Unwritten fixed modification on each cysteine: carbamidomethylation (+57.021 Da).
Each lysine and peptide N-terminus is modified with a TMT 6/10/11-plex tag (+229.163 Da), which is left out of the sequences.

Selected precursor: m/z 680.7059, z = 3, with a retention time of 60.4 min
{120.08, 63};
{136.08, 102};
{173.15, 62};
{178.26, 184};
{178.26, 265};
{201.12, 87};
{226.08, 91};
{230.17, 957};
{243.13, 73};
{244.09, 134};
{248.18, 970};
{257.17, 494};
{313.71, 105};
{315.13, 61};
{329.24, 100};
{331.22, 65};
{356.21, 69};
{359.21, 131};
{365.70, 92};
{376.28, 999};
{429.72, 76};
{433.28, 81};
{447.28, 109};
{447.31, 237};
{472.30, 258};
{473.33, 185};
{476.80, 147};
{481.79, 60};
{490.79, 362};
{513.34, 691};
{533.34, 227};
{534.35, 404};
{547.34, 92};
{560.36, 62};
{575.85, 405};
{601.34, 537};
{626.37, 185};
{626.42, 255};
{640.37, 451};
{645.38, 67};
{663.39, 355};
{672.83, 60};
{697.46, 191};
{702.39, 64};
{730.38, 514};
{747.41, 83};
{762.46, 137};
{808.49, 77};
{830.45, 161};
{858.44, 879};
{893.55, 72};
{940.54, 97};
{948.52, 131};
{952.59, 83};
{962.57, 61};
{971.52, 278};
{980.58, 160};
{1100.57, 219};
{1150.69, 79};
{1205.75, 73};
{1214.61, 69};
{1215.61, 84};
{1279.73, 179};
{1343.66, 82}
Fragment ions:
| m/z | ion |
|---|---|
| 376.28 | y1 |
| 513.34 | y2 |
| 257.17 | y2++ |
| 626.42 | y3 |
| 313.71 | y3++ |
| 697.46 | y4 |
| 940.54 | y6 |
| 359.21 | b1 |
| 472.30 | b2 |
| 601.34 | b3 |
| 730.38 | b4 |
| 858.44 | b5 |
| 971.52 | b6 |
| 1100.57 | b7 |
| 1214.61 | b8 |
| 1343.66 | b9 |
| 808.49 | y5-H2O |
| 331.22 | a1 |
| 702.39 | a4 |
| 830.45 | a5 |
| 226.08 | internal EN-H2O |
| 243.13 | internal LE |
| 244.09 | internal EN |
| 315.13 | internal NEA |
| 230.17 | whole tag |
| 1215.61 | b8 M+1 |
Best hit: ELEEQLENEALHK
Match confidence: 99%
Calculated mass: 2039.0941 Da
Matched intensity: 53%
Bonds covered: 12 of 12
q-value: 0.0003
Measured neutral mass: 2039.096 Da
Order taken from the database: none

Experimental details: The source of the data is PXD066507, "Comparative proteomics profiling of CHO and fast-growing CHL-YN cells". The sample comes from Cricetulus griseus. Experimental condition: tmt channels: CHO-K1-IgG cells, CHL-YN-IgG cells, lung tissue (triplicates); fraction: 23. Enzymatic digestion was performed using trypsin. Fragment spectra were generated by HCD and measured on Orbitrap Fusion Lumos.